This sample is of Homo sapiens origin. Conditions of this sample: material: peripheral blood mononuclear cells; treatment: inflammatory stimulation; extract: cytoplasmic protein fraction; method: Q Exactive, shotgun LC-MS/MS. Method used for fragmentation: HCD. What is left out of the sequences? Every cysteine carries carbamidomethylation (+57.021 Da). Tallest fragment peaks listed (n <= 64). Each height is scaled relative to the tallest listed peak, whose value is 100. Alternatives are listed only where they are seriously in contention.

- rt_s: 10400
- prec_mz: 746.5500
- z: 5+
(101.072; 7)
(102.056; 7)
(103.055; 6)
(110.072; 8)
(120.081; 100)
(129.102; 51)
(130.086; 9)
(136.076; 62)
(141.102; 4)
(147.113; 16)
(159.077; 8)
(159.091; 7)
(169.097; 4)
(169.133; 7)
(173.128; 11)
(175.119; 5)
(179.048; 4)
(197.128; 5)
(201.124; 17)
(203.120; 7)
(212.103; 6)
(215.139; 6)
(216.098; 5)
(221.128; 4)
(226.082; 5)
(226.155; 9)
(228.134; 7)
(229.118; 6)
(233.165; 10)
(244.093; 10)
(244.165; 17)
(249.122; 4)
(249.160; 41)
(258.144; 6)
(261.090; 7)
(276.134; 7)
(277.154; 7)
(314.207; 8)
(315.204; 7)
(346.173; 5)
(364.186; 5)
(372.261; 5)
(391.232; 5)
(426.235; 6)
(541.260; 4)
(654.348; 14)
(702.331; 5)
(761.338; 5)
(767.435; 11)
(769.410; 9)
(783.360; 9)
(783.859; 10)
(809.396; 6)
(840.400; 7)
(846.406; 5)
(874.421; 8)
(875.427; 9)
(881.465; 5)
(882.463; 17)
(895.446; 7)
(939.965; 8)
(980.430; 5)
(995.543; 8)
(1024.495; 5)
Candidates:
  (+42.01)-DMVNDGVEDLRCKYISLIYTNYEAGKDDYVK (0.60)
Observed mass: 3727.714 Da
Explained peaks: immonium E (102.056), y1-H2O (129.102), y1-NH3 (130.086), immonium Y (136.076), y1 (147.113), a2 (261.090), y3-H2O (391.232), y13++ (783.360), y13++ 13C (783.859), y8 (895.446), y16++ (939.965), y9 (1024.495)